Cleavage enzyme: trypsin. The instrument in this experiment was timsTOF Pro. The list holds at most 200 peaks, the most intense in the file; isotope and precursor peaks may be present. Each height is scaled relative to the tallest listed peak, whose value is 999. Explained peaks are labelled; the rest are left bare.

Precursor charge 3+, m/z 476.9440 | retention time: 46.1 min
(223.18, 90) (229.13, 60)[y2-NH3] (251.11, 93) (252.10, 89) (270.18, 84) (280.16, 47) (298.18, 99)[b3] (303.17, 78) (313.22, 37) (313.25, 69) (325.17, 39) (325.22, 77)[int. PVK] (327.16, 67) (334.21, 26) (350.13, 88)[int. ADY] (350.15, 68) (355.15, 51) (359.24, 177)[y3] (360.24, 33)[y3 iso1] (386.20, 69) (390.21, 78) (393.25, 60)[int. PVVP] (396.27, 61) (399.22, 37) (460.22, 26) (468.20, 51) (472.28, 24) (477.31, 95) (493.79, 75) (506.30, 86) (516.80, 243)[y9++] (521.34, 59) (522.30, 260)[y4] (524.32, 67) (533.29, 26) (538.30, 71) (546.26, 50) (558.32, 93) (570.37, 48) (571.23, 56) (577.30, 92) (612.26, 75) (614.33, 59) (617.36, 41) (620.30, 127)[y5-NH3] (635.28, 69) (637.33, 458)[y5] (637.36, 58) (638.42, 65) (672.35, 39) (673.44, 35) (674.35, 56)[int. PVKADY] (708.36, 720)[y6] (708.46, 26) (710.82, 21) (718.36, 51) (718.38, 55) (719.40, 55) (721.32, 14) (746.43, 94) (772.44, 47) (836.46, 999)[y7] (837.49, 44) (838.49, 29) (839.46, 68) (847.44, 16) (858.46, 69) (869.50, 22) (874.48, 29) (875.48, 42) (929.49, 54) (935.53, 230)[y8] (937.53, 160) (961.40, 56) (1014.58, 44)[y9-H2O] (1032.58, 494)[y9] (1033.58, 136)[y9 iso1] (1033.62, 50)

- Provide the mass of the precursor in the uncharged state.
  Applying (m/z − 1.00728) × 3 yields 1427.810 Da.

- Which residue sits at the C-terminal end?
  Residue: arginine (R).

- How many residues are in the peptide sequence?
  Number of residues: 13.

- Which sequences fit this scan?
  #1 TPVVPVKADYLAR, 99%